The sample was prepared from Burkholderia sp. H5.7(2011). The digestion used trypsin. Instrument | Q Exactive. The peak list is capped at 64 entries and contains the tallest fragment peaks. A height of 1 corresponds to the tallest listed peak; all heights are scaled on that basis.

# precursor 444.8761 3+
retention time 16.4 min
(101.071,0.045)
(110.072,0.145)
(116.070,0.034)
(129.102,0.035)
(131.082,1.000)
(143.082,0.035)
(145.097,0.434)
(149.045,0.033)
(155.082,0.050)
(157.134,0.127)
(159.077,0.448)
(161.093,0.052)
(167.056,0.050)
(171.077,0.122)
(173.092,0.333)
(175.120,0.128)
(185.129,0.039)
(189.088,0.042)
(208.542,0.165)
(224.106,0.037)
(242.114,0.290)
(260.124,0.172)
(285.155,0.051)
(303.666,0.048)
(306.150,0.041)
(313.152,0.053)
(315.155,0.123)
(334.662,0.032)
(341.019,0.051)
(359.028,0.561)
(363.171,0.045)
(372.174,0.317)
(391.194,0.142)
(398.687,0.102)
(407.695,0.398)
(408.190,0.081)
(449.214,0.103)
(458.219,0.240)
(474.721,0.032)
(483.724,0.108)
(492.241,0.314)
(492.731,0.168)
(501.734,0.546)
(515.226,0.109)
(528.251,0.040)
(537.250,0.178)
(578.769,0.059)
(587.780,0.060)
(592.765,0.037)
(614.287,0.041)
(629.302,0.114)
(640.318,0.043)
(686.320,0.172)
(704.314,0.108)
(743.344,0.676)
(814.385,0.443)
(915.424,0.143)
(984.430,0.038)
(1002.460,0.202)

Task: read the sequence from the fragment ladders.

For the precursor at m/z 444.8761 in charge state 3+, the neutral mass is 1331.606 Da.

From a start of water plus a proton (19.018), the y ions read from the C-terminal end:
y1 175.120: +156.102 = R
y3 391.194: +216.074 = tentatively D + T, or E + S, order unknown
y4 492.241: +101.047 = T
y5 629.302: +137.061 = H
y6 686.320: +57.018 = G
y7 743.344: +57.024 = G
y8 814.385: +71.041 = A
y9 915.424: +101.039 = T
y10 1002.460: +87.036 = S
Gap from the last y ion to MH+: 330.15 = a gap (residues unknown)

b ions, from the N-terminus, starting at a proton (1.007):
b2 159.077: +158.070 = tentatively A + S, or G + T, order unknown
b3 260.124: +101.047 = T
b? 704.314: +444.190 = a gap (residues unknown)

Joining the ladders at b 260.124 and y 1002.460: 71.04 = A

Together the steps give [gap 158.070]TASTAGGHT[gap 216.074]R, with each open stretch written as its mass.

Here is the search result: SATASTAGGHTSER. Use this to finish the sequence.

SA weighs 158.069, for the gap of 158.070.
SE weighs 216.075, for the gap of 216.074.
Calculated mass 1331.607 Da; observed 1331.606 Da.

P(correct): 0.99
Peak identities:
immonium H	110.072
a2	131.082
internal AT-CO	145.097
internal AT-H2O	155.082
b2	159.077
internal ST-CO	161.093
internal ST-H2O	171.077
internal AT	173.092
y1	175.120
internal ST	189.088
b3-H2O	242.114
b3	260.124
y5-H2O 2+	306.150
b4-H2O	313.152
y5 2+	315.155
y6-H2O 2+	334.662
y7-H2O 2+	363.171
y7 2+	372.174
y3	391.194
y8-H2O 2+	398.687
y8 2+	407.695
y9-H2O 2+	449.214
y9 2+	458.219
y4	492.241
y10-H2O 2+	492.731
y10 2+	501.734
b12 2+	515.226
y11-H2O 2+	528.251
y11 2+	537.250
y12-H2O 2+	578.769
y12 2+	587.780
y13-H2O 2+	614.287
y5	629.302
y6	686.320
b9	704.314
y7	743.344
y8	814.385
y9	915.424
y10	1002.460